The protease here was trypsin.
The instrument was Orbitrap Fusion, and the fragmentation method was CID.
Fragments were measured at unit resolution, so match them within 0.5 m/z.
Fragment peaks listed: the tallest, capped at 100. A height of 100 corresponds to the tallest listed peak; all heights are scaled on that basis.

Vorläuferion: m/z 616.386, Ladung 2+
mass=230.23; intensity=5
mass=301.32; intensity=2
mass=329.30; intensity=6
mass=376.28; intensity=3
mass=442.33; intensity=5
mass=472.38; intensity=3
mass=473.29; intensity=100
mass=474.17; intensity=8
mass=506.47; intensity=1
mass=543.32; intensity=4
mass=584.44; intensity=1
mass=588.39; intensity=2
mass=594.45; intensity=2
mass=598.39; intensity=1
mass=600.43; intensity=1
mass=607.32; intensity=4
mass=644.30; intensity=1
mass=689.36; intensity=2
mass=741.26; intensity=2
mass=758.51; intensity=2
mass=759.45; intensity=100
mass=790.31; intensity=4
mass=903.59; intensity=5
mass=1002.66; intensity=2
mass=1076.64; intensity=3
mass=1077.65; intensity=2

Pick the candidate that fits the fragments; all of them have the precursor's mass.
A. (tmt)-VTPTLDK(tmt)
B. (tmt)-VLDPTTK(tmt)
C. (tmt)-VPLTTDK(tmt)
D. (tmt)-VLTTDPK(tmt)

Best fit: D
For the b and y ions, the match counts are 4 for A, 5 for B, 4 for C and 11 for D.

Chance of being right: 99%
Annotation:
376.28 y1
473.29 y2
588.39 y3
790.31 y5
903.59 y6
329.30 b1
442.33 b2
543.32 b3
759.45 b5
301.32 a1
607.32 prec-H2O++
474.17 y2 isotope